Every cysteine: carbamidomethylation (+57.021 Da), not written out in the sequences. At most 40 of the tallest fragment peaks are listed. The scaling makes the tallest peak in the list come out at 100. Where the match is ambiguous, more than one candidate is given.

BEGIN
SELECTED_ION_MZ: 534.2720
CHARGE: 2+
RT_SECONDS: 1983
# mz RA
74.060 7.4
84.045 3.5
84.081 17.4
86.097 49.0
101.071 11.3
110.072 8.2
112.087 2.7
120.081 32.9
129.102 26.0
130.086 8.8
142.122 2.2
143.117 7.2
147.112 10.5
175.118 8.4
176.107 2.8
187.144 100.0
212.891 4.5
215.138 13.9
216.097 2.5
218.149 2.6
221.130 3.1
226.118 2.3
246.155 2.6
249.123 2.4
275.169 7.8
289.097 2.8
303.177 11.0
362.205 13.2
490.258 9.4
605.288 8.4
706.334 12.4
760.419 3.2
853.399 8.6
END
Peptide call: TLFTDGAAGSK [0.99]
PTMs: none; Chemical formula: C46H74N12O17; Calculated mass: 1066.5295 Da; Cleavages seen: 6 of 10; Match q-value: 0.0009
Annotation: 74.060 a1; 84.081 Imm-K-NH3; 86.097 Imm-L/I; 120.081 Imm-F; 129.102 y1-H2O; 130.086 y1-NH3; 147.112 y1; 187.144 a2; 215.138 b2; 216.097 internal AGS; 249.123 internal FT; 362.205 b3; 490.258 y6; 605.288 y7; 706.334 b7; 853.399 y9

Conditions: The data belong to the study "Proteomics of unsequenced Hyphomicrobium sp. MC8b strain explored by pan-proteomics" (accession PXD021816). The sample material stems from Hyphomicrobium sp. MC8b. Digestion enzyme: trypsin. Spectra from Q Exactive HF.